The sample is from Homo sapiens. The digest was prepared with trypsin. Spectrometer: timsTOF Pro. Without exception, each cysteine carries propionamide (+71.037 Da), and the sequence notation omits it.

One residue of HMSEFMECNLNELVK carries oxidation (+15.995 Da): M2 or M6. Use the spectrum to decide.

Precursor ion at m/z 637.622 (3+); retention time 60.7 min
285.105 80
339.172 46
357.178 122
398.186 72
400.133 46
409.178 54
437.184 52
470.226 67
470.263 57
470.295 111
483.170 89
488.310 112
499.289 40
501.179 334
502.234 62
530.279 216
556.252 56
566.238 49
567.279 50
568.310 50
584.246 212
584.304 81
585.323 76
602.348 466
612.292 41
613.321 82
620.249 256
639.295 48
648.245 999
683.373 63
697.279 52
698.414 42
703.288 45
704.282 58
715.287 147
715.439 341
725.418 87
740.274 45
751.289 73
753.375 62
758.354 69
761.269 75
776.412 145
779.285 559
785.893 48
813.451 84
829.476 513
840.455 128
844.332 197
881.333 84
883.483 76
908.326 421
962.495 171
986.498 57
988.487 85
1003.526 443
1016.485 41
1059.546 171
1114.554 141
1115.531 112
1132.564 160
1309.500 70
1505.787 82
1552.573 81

M2 carries the modification: HM[+15.9949]SEFMECNLNELVK. For b2 at 285.105, b4 at 501.179 and b5 at 648.245, M2 gives a match and placement on M6 gives none.

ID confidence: confident
Peak assignments: y4 at 488.310; y5 at 602.348; y6 at 715.439; y7 at 829.476; y8 at 1003.526; y9 at 1132.564; b2 at 285.105; b4 at 501.179; b5 at 648.245; b6 at 779.285; b7 at 908.326; b10 at 1309.500; b12 at 1552.573; y4-H2O at 470.295; y5-NH3 at 585.323; y6-NH3 at 698.414; y8-NH3 at 986.498; y9-H2O at 1114.554; y9-NH3 at 1115.531; b4-H2O at 483.170; b5-CH4SO at 584.246; b6-CH4SO at 715.287; b6-H2O at 761.269; b7-CH4SO at 844.332; a5 at 620.249; a6 at 751.289; internal-LNE at 357.178; internal-LNEL at 470.263